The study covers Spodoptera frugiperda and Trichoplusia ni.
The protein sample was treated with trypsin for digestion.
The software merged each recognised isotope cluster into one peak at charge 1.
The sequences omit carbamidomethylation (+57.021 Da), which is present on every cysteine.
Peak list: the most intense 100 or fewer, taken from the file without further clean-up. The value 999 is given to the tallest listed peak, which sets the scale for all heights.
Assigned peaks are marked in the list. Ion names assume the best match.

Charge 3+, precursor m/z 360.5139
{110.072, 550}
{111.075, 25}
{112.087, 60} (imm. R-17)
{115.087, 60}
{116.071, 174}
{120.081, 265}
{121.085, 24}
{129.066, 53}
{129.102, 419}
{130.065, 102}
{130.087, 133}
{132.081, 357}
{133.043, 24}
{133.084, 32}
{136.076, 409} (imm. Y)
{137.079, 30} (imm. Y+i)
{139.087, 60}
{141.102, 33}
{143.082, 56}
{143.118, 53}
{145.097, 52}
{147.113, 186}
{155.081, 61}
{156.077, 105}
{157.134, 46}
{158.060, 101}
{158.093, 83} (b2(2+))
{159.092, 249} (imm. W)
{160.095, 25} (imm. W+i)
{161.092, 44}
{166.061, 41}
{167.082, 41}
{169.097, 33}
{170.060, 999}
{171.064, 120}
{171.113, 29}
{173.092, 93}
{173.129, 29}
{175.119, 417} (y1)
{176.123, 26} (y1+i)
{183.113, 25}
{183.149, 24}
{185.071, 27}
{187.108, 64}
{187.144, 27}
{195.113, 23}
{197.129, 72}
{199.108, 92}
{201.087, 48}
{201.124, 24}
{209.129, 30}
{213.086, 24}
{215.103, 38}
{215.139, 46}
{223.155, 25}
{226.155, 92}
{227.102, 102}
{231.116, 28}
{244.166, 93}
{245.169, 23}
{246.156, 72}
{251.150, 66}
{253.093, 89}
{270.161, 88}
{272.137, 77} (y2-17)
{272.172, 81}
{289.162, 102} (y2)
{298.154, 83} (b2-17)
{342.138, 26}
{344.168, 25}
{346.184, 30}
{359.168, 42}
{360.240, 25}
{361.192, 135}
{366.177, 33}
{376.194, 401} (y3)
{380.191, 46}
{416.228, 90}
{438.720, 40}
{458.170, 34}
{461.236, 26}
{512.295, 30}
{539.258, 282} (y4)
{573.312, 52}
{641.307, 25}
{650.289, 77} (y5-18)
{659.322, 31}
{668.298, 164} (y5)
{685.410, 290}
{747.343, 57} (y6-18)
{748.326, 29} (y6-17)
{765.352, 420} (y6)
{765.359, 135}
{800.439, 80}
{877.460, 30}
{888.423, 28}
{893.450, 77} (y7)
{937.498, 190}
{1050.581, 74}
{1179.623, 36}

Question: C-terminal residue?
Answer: Arginine, written R.

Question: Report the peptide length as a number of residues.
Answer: 8 residues in total.

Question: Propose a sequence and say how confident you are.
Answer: WKPEYSNR
Confidence: 99%
Other contenders: none close

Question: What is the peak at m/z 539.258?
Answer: m/z 539.258 is due to y4, that is, the last 4 residues (YSNR), charge 1+.

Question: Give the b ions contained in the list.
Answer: b2.

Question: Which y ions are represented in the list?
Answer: y1, y2, y3, y4, y5, y6 and y7.

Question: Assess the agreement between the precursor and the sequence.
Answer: By calculation the m/z is 360.5138, which means an error of +0.3 ppm.